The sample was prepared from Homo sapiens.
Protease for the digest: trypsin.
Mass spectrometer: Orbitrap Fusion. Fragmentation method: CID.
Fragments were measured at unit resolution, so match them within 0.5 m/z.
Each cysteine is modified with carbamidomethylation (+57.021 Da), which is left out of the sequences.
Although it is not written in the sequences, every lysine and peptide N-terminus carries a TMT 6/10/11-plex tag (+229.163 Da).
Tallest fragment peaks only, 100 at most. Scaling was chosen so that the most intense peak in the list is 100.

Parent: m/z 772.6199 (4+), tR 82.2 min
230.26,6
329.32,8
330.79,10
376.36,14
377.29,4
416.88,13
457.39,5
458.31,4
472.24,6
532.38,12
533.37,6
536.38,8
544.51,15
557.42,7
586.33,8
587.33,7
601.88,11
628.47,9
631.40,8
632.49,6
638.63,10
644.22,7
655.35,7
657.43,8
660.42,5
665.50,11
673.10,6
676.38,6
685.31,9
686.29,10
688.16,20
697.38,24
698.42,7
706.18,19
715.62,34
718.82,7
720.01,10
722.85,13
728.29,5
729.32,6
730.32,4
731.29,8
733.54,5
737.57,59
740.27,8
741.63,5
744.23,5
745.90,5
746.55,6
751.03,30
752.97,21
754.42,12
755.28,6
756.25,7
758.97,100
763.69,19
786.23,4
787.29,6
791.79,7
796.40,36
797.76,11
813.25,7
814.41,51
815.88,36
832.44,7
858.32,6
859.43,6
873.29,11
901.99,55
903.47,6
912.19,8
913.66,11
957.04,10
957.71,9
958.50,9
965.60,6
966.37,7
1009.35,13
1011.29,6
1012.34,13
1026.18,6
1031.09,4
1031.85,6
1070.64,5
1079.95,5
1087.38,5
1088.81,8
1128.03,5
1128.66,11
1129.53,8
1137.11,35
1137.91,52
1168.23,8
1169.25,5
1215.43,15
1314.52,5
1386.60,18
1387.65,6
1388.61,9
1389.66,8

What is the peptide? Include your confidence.
DLVASVPDMQGDGEDNHMDGDKGAR 99%

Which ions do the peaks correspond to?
{"y4^2+": 330.79, "y6^2+": 416.88, "y13^3+": 544.51, "b3": 557.42, "y15^3+": 601.88, "b4": 628.47, "y4": 660.42, "y10^2+": 665.50, "y17^3+": 688.16, "b5-H2O": 697.38, "b5-H2O isotope": 698.42, "b5": 715.62, "y11^2+": 722.85, "b12^2+": 729.32, "y19^3+": 758.97, "y12^2+": 787.29, "b6-H2O": 796.40, "b6": 814.41, "y13^2+": 815.88, "y6": 832.44, "y14^2+": 873.29, "y15^2+": 901.99, "y16-H2O^2+": 957.04, "y18^2+": 1088.81, "b19^2+ or y19-H2O^2+": 1128.66, "y19^2+": 1137.91, "y9": 1215.43}

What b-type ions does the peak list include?
b3, b4, b5, b6 and b12.

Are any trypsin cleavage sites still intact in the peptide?
The number of missed sites is 1: after K22.

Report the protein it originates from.
Dr1-associated corepressor (DRAP1, Q14919), residues 85 to 109.